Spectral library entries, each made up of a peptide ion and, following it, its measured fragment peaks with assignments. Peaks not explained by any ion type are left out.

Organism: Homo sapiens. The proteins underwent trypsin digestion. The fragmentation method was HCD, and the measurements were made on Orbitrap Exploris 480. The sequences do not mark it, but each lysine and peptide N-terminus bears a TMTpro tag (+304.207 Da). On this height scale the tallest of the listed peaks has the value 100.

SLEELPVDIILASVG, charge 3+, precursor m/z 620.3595
Peak: 159.113 / 13 = int. SV-CO
Peak: 169.134 / 11 = int. PV-CO
Peak: 175.108 / 16 = y2
Peak: 187.108 / 10 = int. SV
Peak: 197.129 / 12 = int. PV
Peak: 199.181 / 5 = int. II-CO
Peak: 227.176 / 6 = int. II
Peak: 305.215 / 7 = whole tag
Peak: 312.156 / 90 = int. PVD
Peak: 342.202 / 8 = int. DII
Peak: 392.247 / 16 = b1
Peak: 425.240 / 34 = int. LPVD
Peak: 477.337 / 5 = a2
Peak: 505.330 / 26 = b2
Peak: 538.323 / 16 = int. PVDII
Peak: 634.373 / 43 = b3
Peak: 651.406 / 4 = int. PVDIIL
Peak: 735.422 / 15 = a4
Peak: 763.416 / 100 = b4
Peak: 848.505 / 10 = a5
Peak: 876.499 / 68 = b5
Peak: 1187.652 / 15 = b8
ID confidence: secure, 99%

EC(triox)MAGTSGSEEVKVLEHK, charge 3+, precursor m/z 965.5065
Peak: 110.072 / 32 = immonium H
Peak: 305.215 / 46 = whole tag
Peak: 406.262 / 13 = a1
Peak: 434.257 / 100 = b1
Peak: 451.320 / 40 = y1
Peak: 585.251 / 72 = b2
Peak: 588.378 / 27 = y2
Peak: 688.297 / 11 = a3
Peak: 699.411 / 10 = y3-H2O
Peak: 716.293 / 15 = b3
Peak: 717.422 / 14 = y3
Peak: 787.331 / 6 = b4
Peak: 795.496 / 9 = y8++
Peak: 830.507 / 25 = y4
Peak: 929.573 / 14 = y5
Peak: 1045.590 / 10 = y14-H2O++
Peak: 1054.597 / 10 = y14++
Peak: 1090.114 / 6 = y15++
Peak: 1361.879 / 9 = y6
ID confidence: probable, 90%

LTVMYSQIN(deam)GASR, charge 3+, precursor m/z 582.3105
Peak: 112.087 / 9 = immonium R-NH3
Peak: 136.076 / 100 = immonium Y
Peak: 158.093 / 13 = y1-NH3
Peak: 173.056 / 5 = int. N(deam)G
Peak: 175.119 / 40 = y1
Peak: 216.098 / 8 = int. SQ
Peak: 244.093 / 6 = int. N(deam)GA
Peak: 245.125 / 12 = y2-NH3
Peak: 305.215 / 38 = whole tag
Peak: 390.210 / 44 = y4
Peak: 390.304 / 10 = a1
Peak: 418.299 / 27 = b1
Peak: 501.336 / 15 = b2-H2O
Peak: 505.237 / 20 = y5
Peak: 519.346 / 41 = b2
Peak: 590.421 / 8 = a3
Peak: 600.402 / 11 = b3-H2O
Peak: 618.321 / 16 = y6
Peak: 618.414 / 42 = b3
Peak: 746.380 / 7 = y7
Peak: 749.455 / 30 = b4
Peak: 833.411 / 13 = y8
Peak: 996.476 / 6 = y9
ID confidence: secure, 99%